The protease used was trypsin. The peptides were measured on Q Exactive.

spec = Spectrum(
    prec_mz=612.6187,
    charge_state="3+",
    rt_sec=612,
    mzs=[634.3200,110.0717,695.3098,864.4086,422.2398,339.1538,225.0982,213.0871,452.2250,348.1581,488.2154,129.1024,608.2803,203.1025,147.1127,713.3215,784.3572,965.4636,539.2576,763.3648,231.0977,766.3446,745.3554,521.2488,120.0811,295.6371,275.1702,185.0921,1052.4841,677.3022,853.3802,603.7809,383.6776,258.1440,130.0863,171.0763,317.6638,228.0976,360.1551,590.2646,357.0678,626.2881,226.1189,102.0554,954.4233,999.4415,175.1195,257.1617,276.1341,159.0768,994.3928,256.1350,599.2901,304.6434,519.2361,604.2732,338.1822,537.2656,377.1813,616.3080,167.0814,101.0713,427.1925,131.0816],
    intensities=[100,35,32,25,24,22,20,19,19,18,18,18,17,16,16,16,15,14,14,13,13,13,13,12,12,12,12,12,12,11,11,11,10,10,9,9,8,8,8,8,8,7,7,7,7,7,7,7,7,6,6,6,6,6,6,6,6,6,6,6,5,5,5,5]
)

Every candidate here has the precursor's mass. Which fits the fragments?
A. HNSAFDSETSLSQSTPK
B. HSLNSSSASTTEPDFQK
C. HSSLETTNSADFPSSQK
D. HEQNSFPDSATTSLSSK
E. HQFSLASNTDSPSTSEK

Choice B, HSLNSSSASTTEPDFQK. The matched b and y ions number 1 for A, 17 for B, 3 for C, 1 for D and 2 for E.

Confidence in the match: 99%
Peak assignments:
| m/z | ion |
|---|---|
| 101.0713 | immonium Q |
| 102.0554 | immonium E |
| 110.0717 | immonium H |
| 120.0811 | immonium F |
| 129.1024 | y(1)-H2O |
| 130.0863 | y(1)-NH3 |
| 131.0816 | internal-SA-CO |
| 147.1127 | y(1) |
| 159.0768 | internal-SA |
| 185.0921 | internal-PD-CO |
| 203.1025 | internal-TT |
| 213.0871 | internal-PD |
| 225.0982 | b(2) |
| 231.0977 | internal-TE |
| 257.1617 | y(2)-H2O |
| 258.1440 | y(2)-NH3 |
| 275.1702 | y(2) |
| 276.1341 | internal-FQ |
| 304.6434 | b(6)-H2O(2+) |
| 317.6638 | y(5)(2+) |
| 338.1822 | b(3) |
| 348.1581 | b(7)-H2O(2+) |
| 360.1551 | internal-PDF |
| 383.6776 | b(8)-H2O(2+) |
| 422.2398 | y(3) |
| 427.1925 | b(9)-H2O(2+) |
| 452.2250 | b(4) |
| 488.2154 | internal-PDFQ |
| 521.2488 | b(5)-H2O |
| 537.2656 | y(4) |
| 539.2576 | b(5) |
| 608.2803 | b(6)-H2O |
| 616.3080 | y(5)-H2O |
| 626.2881 | b(6) |
| 634.3200 | y(5) |
| 695.3098 | b(7)-H2O |
| 713.3215 | b(7) |
| 745.3554 | y(6)-H2O |
| 763.3648 | y(6) |
| 766.3446 | b(8)-H2O |
| 784.3572 | b(8) |
| 853.3802 | b(9)-H2O |
| 864.4086 | y(7) |
| 954.4233 | b(10)-H2O |
| 965.4636 | y(8) |
| 1052.4841 | y(9) |